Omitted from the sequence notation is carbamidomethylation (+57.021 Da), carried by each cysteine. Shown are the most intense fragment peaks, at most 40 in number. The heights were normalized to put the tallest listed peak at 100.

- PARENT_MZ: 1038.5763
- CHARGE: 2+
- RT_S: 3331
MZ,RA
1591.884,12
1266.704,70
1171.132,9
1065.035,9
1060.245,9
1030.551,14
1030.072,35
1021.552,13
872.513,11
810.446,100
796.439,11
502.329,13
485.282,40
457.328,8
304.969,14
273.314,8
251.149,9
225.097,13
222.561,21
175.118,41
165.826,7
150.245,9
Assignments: y1 (175.118); y4 (502.329); y8 (872.513); y11 (1266.704); y14 (1591.884); y14^2+ (796.439); b5 (485.282); b8 (810.446); p-NH3^2+ (1030.072)
Rank 1: SALGRPLDKHEGALETLLR [0.90]
Monoisotopic mass: 2075.1487 Da; Mass error: -5.1 ppm; Intensity explained: 70%; Cleavages seen: 5 of 18; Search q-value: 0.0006; Organism: Mus musculus; Measured neutral mass: 2075.138 Da; Residues the ladder does not order: S1-R5, P6-D8, K9-E11, G12-E15, T16-L18

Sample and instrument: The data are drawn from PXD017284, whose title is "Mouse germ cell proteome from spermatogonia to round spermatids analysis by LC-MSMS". The specimen is from Mus musculus. Experimental condition: material: male germ cells; fraction: fraction 4. Digested with trypsin. Spectra were recorded on Q Exactive HF using HCD fragmentation.